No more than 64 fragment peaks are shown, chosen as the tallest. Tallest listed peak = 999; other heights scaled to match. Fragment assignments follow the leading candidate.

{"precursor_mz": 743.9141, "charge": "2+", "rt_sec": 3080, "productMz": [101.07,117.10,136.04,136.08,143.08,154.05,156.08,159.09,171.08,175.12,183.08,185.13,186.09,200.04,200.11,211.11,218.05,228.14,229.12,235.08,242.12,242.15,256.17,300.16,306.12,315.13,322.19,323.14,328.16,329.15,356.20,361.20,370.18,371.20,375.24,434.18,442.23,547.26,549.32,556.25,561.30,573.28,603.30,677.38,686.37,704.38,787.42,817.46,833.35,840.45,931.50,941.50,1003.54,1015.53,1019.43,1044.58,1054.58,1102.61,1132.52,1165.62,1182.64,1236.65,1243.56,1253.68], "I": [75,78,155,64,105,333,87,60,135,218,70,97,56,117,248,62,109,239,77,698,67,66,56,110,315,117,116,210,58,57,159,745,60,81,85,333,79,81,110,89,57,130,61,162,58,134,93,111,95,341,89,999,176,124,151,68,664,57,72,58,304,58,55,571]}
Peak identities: 175.12: y1 | 704.38: y7 | 817.46: y8 | 1003.54: y9 | 1102.61: y10 | 185.13: b2 | 256.17: b3 | 686.37: y7-18 | 101.07: immonium Q | 159.09: immonium W
Possible peptides: {"IAAEVWLTTGAQAR": 0.90}
Calculated mass: 1485.7940 Da | Error: +13.2 ppm | Intensity explained: 10% | Bonds covered: 7 of 13 | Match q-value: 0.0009 | Neutral mass: 1485.814 Da | Residues whose order the peaks leave open: I1-A2, T8-A13

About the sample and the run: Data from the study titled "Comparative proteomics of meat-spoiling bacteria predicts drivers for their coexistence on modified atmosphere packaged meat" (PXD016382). The sample: material: bacterial cells; medium: meat simulation medium; time: exponential growth phase. The proteins were cleaved with trypsin. Recorded with HCD fragmentation (instrument: Q Exactive HF-X).